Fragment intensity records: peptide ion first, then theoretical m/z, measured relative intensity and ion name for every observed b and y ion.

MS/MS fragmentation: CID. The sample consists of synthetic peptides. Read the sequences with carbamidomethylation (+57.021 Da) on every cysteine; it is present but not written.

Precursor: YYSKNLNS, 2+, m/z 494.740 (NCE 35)
220.093:4 y2
327.134:44 b2
413.209:6 y7(2+)
414.166:6 b3
442.219:33 b7(2+)
447.220:3 y4
542.261:1 b4
575.315:5 y5
656.304:1 b5
662.347:100 y6
769.388:8 b6
825.410:4 y7
883.431:5 b7

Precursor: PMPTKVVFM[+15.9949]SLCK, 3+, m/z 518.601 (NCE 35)
229.101:6 b2
500.254:2 y8(2+)
654.295:2 y5
663.351:100 y11(2+)
728.872:3 y12(2+)

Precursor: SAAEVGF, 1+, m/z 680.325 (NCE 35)
223.108:2 y2
230.114:3 b3
322.176:6 y3
359.156:27 b4
451.219:6 y4
458.225:100 b5
515.246:52 b6
522.256:9 y5

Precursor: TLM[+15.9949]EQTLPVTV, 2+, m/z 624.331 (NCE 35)
215.139:4 b2
219.134:10 y2
318.202:1 y3
415.255:94 y4
491.217:2 b4
528.339:12 y5
629.387:1 y6
720.323:9 b6
757.445:1 y7
833.407:100 b7
886.488:1 y8
1029.529:14 b9
1033.523:4 y9

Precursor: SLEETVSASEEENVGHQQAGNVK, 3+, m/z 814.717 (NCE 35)
330.166:2 b3
441.233:3 y8(2+)
459.209:2 b4
469.744:2 y9(2+)
488.283:1 y5
519.278:1 y10(2+)
560.256:3 b5
576.299:2 y11(2+)
640.821:12 y12(2+)
659.325:7 b6
705.342:5 y13(2+)
744.400:2 y7
746.357:3 b7
769.863:10 y14(2+)
848.898:26 y16(2+)
849.876:2 b16(2+)
892.414:100 y17(2+)
904.426:1 b9
938.480:4 y9
941.948:32 y18(2+)
992.472:29 y19(2+)
1056.993:30 y20(2+)
1098.986:1 b21(2+)
1121.515:49 y21(2+)

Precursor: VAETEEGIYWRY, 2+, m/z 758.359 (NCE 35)
300.155:3 b3
338.182:19 y2
401.203:3 b4
524.262:39 y3
530.246:8 b5
608.785:4 y9(2+)
659.288:26 b6
667.822:53 b11(2+)
673.307:7 y10(2+)
687.325:100 y4
708.825:3 y11(2+)
716.310:6 b7
800.409:10 y5
829.394:34 b8
857.430:41 y6
986.473:34 y7
992.457:20 b9
1115.516:12 y8
1178.536:16 b10
1216.563:15 y9
1334.638:1 b11
1345.606:6 y10

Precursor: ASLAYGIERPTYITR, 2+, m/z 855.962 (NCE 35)
272.160:4 b3
276.167:3 y2
343.198:6 b4
389.251:5 y3
453.761:33 y7(2+)
506.261:2 b5
518.283:5 y8(2+)
552.314:7 y4
563.282:3 b6
574.825:4 y9(2+)
603.336:11 y10(2+)
653.362:6 y5
661.841:1 b12(2+)
676.366:12 b7
684.867:10 y11(2+)
720.386:10 y12(2+)
750.414:100 y6
768.906:3 b14(2+)
776.928:15 y13(2+)
805.409:4 b8
820.444:7 y14(2+)
906.516:26 y7
961.510:39 b9
1035.558:3 y8
1148.642:1 y9
1159.611:7 b11
1205.664:4 y10
1322.674:14 b12
1368.727:2 y11
1435.758:18 b13
1439.764:1 y12
1536.806:34 b14

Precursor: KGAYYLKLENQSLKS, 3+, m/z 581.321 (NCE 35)
234.145:5 y2
292.147:1 b5(2+)
347.229:1 y3
403.206:2 y7(2+)
420.224:4 b4
434.261:3 y4
459.748:10 y8(2+)
469.279:4 b8(2+)
523.796:4 y9(2+)
533.800:6 b9(2+)
562.320:2 y5
590.822:2 b10(2+)
654.851:5 b11(2+)
661.869:6 y11(2+)
676.362:11 y6
696.372:17 b6
698.367:9 b12(2+)
743.401:7 y12(2+)
754.909:57 b13(2+)
778.920:11 y13(2+)
805.405:9 y7
807.430:100 y14(2+)
818.956:16 b14(2+)
824.466:9 b7
918.489:11 y8
937.551:2 b8
1046.584:2 y9
1066.593:2 b9
1180.636:1 b10

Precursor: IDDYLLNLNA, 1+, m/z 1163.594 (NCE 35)
507.209:4 b4
544.309:8 y5
620.293:17 b5
657.393:5 y6
733.377:19 b6
820.456:2 y7
847.420:43 b7
935.483:2 y8
960.504:100 b8
1074.547:55 b9